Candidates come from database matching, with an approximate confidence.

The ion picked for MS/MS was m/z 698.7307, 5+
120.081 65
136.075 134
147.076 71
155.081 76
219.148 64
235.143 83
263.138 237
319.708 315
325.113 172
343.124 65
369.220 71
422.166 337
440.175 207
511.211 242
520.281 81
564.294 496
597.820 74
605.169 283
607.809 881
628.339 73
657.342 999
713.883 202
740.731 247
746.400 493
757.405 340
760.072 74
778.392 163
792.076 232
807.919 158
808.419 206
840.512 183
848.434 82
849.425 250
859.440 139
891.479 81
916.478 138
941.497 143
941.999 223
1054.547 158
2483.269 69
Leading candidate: Q(deam)GSSPAPDSC(cam)QPGPGPSPGLTSIVSGTSEDLRPPR (confidence 40%); or QGSSPAPDSC(cam)QPGPGPSPGLTSIVSGTSEDLRPPR selected as M+1 (confidence 30%); or QGSSPAPDSC(cam)Q(deam)PGPGPSPGLTSIVSGTSEDLRPPR (confidence 20%)
From protein: Zinc finger protein 414 (ZNF414, Q96IQ9) | Organism: Homo sapiens | Observed mass: 3488.617 Da
Matched peaks (first sequence):
155.081,int(PG)
319.708,y5++
343.124,b4-H2O
369.220,y3
440.175,b5-H2O
511.211,b6-H2O
564.294,y10++
607.809,y11++
657.342,y12++
713.883,y13++
740.731,y22+++
757.405,y14++
792.076,y24+++
807.919,y15++
808.419,y15++ M+1
941.497,y18++
941.999,y18++ M+1

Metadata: Species: Homo sapiens. For these spectra the fragmentation method was HCD.